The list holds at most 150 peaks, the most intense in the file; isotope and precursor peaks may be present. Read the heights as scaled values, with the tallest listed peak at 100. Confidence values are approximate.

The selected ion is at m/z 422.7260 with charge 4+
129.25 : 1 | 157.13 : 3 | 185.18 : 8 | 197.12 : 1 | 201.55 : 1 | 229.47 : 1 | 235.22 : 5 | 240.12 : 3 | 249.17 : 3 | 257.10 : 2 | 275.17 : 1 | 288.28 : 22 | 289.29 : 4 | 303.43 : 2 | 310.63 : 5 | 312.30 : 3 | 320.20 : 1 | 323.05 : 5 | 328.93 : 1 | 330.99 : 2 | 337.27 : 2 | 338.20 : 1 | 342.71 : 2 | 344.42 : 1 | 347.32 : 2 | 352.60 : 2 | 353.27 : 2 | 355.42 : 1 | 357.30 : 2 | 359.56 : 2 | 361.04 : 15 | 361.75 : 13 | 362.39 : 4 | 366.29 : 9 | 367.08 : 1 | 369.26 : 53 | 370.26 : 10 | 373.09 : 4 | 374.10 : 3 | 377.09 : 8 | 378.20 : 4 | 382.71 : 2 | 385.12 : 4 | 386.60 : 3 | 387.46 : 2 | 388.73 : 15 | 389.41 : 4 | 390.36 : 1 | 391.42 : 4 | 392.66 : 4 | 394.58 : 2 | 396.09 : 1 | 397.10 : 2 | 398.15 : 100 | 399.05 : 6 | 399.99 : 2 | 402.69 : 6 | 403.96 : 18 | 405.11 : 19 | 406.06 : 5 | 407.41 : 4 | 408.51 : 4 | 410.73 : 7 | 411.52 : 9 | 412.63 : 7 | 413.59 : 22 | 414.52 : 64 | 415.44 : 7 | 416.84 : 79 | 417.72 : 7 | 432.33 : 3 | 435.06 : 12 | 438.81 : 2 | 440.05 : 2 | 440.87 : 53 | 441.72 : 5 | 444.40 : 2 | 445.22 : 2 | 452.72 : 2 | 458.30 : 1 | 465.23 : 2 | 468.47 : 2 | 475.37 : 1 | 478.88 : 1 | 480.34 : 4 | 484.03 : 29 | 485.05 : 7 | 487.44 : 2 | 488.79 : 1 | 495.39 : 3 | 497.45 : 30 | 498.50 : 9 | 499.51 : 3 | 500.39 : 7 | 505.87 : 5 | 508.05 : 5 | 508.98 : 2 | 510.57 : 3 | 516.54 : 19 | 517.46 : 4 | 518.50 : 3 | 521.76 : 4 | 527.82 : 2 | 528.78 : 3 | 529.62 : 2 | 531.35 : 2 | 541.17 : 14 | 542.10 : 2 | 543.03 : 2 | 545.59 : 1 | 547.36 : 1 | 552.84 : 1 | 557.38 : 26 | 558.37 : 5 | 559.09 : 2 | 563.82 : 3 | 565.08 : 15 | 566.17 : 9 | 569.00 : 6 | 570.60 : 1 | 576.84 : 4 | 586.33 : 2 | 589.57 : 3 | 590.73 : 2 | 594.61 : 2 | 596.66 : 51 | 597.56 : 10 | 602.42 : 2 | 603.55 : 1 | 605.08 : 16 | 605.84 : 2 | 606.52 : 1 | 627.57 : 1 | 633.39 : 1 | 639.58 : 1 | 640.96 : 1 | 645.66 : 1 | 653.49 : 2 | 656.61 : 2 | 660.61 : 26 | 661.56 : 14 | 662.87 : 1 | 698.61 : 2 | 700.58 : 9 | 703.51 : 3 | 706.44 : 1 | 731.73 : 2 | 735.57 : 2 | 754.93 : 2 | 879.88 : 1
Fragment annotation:
ion	m/z
y3 +PPR	369.26
y3++	185.18
y4 +Q	497.45
b11++	596.66
b11+++	398.15
b12++ +Q	660.61
b12+++	440.87
b7++ or y6++	361.75
y8++ or b9++	484.03
y3 isotope	370.26
y4 isotope	498.50
Plausible peptides:
* SARPPGRPM[+15.9949]PQQPPR (confidence 0.95)
Modifications: oxidation on M9 | Elemental formula: C71H118N26O20S | Monoisotopic mass: 1686.8736 Da | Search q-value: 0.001 | Protein match: Plectin/eS10 N-terminal domain-containing protein (SELMODRAFT_37555, D8RD32) | Residues: 94-108 | Taxon: Selaginella moellendorffii | Order not fixed by the main ion series: S1-Q11, P13-R15

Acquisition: The sample analysed here came from Selaginella moellendorffii. Sample conditions: run type: fraction series; material: green tissue; extract: native protein extract, size exclusion chromatography; fraction: SEC fraction 20. Proteolytic enzyme: trypsin. Measurements were performed with Orbitrap Fusion Lumos as the instrument. Expect fragment mass errors of up to 0.5 m/z.